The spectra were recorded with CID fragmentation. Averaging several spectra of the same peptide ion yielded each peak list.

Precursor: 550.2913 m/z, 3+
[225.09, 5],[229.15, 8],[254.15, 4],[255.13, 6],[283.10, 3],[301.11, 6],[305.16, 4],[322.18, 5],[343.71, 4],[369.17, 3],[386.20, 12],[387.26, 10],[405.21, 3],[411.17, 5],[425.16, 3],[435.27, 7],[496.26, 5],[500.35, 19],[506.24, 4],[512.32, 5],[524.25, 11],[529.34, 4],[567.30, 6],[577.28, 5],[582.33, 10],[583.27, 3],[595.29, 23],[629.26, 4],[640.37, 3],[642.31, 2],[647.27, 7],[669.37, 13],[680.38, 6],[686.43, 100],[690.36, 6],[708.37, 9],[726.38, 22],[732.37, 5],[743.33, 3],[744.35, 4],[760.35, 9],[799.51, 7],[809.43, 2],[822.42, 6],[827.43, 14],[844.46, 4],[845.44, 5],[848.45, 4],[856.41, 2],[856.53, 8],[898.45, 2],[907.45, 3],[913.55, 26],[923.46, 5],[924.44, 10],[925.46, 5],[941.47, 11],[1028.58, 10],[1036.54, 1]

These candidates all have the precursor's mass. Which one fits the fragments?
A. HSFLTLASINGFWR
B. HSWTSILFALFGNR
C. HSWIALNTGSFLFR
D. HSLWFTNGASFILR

Answer: C, HSWIALNTGSFLFR. The counts of b and y ions that match are 1 for A, 2 for B, 14 for C and 2 for D.

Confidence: 99%
Annotated peaks:
- 225.09: b2
- 305.16: y2-NH3
- 322.18: y2
- 386.20: internal-LNTG
- 405.21: y7-H2O(2+)
- 411.17: b3
- 435.27: y3
- 496.26: a4
- 506.24: b4-H2O
- 524.25: b4
- 567.30: a5
- 577.28: b5-H2O
- 582.33: y4
- 595.29: b5
- 669.37: y5
- 680.38: a6
- 690.36: b6-H2O
- 708.37: b6
- 726.38: y6
- 809.43: y7-H2O
- 822.42: b7
- 827.43: y7
- 923.46: b8
- 924.44: y8-NH3
- 925.46: y8-NH3 iso1
- 941.47: y8
- 1036.54: y9-H2O